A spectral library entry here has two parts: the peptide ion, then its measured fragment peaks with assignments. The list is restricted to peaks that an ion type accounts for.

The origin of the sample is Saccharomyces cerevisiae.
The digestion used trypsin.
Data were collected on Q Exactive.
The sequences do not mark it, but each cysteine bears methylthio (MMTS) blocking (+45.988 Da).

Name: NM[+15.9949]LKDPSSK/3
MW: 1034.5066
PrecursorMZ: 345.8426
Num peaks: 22
74.06 16 y1²⁺
84.08 92 imm K-NH3
86.10 80 imm L/I
87.06 26 a1
88.04 18 imm D
101.11 3 imm K
129.10 100 y1-H2O
130.09 30 y1-NH3
147.11 42 y1
167.08 12 int(PS-H2O)
185.09 4 int(PS)
209.62 29 y4²⁺
216.13 3 y2-H2O
217.12 3 y2-NH3
234.14 25 y2
244.13 3 int(KD)
262.09 5 b2
321.18 31 y3
322.67 3 y6-NH3²⁺
400.22 5 y4-H2O
418.23 57 y4
661.35 3 y6
Estimated confidence: very strong, 99%

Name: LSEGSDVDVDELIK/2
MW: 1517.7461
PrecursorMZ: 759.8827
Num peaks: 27
129.10 100 y1-H2O
130.09 23 y1-NH3
147.11 47 y1
173.13 32 a2
183.11 30 b2-H2O
189.09 14 int(SE-CO)
199.07 10 int(SE-H2O)
201.12 40 b2
215.14 13 int(EL-CO)
217.08 22 int(SE)
243.13 12 int(EL)
260.20 6 y2
274.10 13 int(SEG)
312.16 18 b3-H2O
358.16 10 int(DEL)
373.28 13 y3
459.17 10 int(DVDE)
502.32 17 y4
617.35 26 y5
716.42 36 y6
831.44 79 y7
1045.54 26 y9
1132.57 22 y10
1189.59 52 y11
1300.62 11 y12-H2O
1318.65 18 y12
1405.66 18 y13
Estimated confidence: very strong, 99%

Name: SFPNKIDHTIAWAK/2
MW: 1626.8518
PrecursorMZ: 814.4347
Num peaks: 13
129.10 46 y1-H2O
147.11 34 y1
207.11 100 a2
212.10 44 int(PN)
218.15 77 y2
235.11 21 b2
340.20 26 int(PNK)
404.23 24 y3
475.26 24 y4
568.31 23 int(PNKID)
697.38 83 y12²⁺
941.48 44 y8
1054.57 35 y9
Estimated confidence: very strong, 99%

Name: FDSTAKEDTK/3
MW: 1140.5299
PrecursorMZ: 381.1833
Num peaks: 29
84.04 6 imm E-H2O
84.08 29 imm K-NH3
88.04 2 imm D
101.11 2 imm K
102.06 2 imm E
116.07 2 y2-NH3²⁺
120.08 100 imm F
129.10 39 y1-H2O
130.09 10 y1-NH3
147.11 15 y1
161.09 2 int(ST-CO)
171.08 1 int(ST-H2O)
173.09 1 y3-H2O²⁺
189.09 1 int(ST)
200.14 4 int(AK)
230.15 1 y2-H2O
235.11 7 a2
248.16 26 y2
263.10 4 b2
363.18 1 y3
396.71 2 y7²⁺
440.22 2 y8²⁺
444.21 2 int(AKED)
474.22 2 y4-H2O
492.23 4 y4
497.74 2 y9²⁺
620.32 2 y5
691.36 5 y6
792.40 4 y7
Estimated confidence: very strong, 99%

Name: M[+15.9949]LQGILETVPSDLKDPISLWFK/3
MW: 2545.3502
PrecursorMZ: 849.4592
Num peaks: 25
197.13 11 b2-CH4SO
201.12 22 int(TV)
215.14 10 int(LE-CO)
233.13 100 a2
243.13 27 int(LE)
261.13 28 b2
294.18 28 y2
299.17 7 int(LQG)
325.19 13 b3-CH4SO
326.17 13 int(DPI)
344.18 12 int(LET)
382.21 9 b4-CH4SO
389.18 43 b3
446.20 9 b4
480.26 25 y3
531.29 8 a5
559.29 8 b5
656.33 8 int(PSDLKD)
773.41 45 y13²⁺
890.52 60 y7
994.54 10 y17²⁺
1005.53 26 y8
1133.64 21 y9
1246.72 9 y10
1545.81 90 y13
Estimated confidence: very strong, 99%